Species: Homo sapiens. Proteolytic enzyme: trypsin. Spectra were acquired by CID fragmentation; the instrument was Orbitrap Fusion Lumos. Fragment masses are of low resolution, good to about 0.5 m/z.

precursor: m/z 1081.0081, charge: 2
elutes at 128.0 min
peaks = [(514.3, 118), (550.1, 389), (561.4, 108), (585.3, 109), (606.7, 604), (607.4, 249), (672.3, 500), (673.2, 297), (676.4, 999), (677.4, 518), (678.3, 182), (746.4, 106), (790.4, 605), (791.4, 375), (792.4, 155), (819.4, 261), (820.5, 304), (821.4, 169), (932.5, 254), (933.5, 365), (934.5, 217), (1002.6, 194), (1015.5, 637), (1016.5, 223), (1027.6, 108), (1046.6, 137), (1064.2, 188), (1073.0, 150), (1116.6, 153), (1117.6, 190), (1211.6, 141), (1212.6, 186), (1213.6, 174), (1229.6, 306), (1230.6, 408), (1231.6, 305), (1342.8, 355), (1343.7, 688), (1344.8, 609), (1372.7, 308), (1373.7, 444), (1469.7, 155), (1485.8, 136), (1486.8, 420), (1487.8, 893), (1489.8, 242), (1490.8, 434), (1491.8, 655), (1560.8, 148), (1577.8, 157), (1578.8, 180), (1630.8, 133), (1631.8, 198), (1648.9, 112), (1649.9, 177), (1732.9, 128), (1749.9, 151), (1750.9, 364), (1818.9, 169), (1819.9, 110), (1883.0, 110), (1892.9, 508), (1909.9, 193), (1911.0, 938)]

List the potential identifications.
[+229.1629]-DSEDNPQTLLFSATC[+57.0215]PH
How sure: 0.99
Alternatives: nothing close

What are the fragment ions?
514.3 → y4
561.4 → b3
585.3 → y5
672.3 → y6
676.4 → b4
677.4 → b4 M+1
790.4 → b5
791.4 → b5 M+1
819.4 → y7
932.5 → y8
1015.5 → b7
1016.5 → b7 M+1
1027.6 → y9-H2O
1116.6 → b8
1211.6 → b9-H2O
1212.6 → b9-NH3
1213.6 → b9-NH3 M+1
1229.6 → b9
1342.8 → b10
1485.8 → y13
1489.8 → b11
1630.8 → b13-NH3

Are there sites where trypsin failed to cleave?
Missed sites: 0.

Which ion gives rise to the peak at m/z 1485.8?
The peak at m/z 1485.8 comes from y13, that is, the last 13 residues (NPQTLLFSATCPH), charge 1+.